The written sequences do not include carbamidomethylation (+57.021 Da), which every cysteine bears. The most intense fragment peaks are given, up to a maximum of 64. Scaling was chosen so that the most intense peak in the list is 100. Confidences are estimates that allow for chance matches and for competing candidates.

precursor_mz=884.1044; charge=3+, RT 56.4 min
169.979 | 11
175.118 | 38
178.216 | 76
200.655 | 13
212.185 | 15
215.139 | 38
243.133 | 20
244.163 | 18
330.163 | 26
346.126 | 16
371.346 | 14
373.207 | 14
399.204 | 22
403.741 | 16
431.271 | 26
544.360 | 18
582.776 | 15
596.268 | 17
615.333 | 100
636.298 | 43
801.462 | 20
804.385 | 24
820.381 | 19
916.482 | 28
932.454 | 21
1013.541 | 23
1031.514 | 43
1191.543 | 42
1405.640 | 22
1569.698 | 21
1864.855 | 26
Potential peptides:
  IESELSKPVVYDVCDDQEIQKR, confident
Mods: only the fixed ones; Chemical formula: C113H184N30O41S; Theoretical neutral mass: 2649.2956 Da; Mass error: -1.6 ppm; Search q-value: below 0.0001; Protein match: Nesprin-2 (SYNE2, Q8WXH0); Location: 6041-6062; Organism: Homo sapiens; Precursor neutral mass: 2649.291 Da; Stretches of unproven order: I1-E2, E4-K7, P8-Y11, D12-V13, Q17-E18, Q20-K21
Interpreted peaks: 1031.51: y8, 1191.54: y9, 175.12: y1, 215.14: a2, 916.48: y7, 330.16: b3, 431.27: y3, 1405.64: y11, 932.45: y15(2+), 801.46: y6, 243.13: b2, 544.36: y4, 596.27: y9(2+), 346.13: int ESE

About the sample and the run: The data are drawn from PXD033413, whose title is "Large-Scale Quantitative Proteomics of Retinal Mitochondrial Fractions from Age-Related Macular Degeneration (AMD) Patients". The sample was taken from Homo sapiens. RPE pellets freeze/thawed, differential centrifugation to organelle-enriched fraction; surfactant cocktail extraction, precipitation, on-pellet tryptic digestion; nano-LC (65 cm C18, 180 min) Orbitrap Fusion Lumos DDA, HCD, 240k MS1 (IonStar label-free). Recorded for this sample: material: retinal pigment epithelium, organelle-enriched fraction; clinical group: no AMD (Minnesota Grading System stage 1). The proteins underwent trypsin digestion. Spectrometer: Orbitrap Fusion Lumos.